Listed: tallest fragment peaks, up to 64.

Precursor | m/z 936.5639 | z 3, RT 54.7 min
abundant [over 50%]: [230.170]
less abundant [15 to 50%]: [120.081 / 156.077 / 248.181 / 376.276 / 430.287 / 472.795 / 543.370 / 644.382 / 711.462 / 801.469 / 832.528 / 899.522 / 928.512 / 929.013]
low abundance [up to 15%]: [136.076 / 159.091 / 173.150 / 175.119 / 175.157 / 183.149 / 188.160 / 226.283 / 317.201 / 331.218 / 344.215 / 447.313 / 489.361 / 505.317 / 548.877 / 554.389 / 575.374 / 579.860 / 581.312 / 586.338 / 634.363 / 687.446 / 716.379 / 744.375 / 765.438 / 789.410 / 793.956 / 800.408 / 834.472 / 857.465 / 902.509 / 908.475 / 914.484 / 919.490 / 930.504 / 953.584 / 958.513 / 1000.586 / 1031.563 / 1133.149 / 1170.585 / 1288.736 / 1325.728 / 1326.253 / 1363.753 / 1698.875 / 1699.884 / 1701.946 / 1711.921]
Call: [TMT6plex]-SLLPVK[TMT6plex]PVEIEIETPEQAK[TMT6plex] (99%)
Modified residues: a TMT 6/10/11-plex tag on the N-terminus, a TMT 6/10/11-plex tag on K6 and a TMT 6/10/11-plex tag on K19 | Theoretical neutral mass: 2806.6664 Da | Precursor mass error: +1.2 ppm | Intensity explained: 39% | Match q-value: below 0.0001 | From protein: DNA repair protein complementing XP-C cells (XPC, Q01831) | Species: Homo sapiens | Order not shown by the fragments: P4-K6, P7-E9, I10-E11, P15-E16
Annotated peaks:
230.170  tag ion
317.201  b1
376.276  y1
430.287  b2
447.313  y2
543.370  b3
548.877  b6++
554.389  int(PVK[TMT6plex])
575.374  y3
711.462  b9++
801.469  y5
832.528  b11++
902.509  y6
953.584  b13++
1031.563  y7
1133.149  y16++
1711.921  y13

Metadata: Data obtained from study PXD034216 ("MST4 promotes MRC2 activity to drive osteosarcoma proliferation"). Biological source: Homo sapiens. Recorded for this sample: strain: SaOS-2; material: osteosarcoma cells; tmt mix: MST4 overexpression and empty vector control, three replicates each. The peptides result from digestion with trypsin. Spectra were acquired by HCD fragmentation; the instrument was Orbitrap Fusion.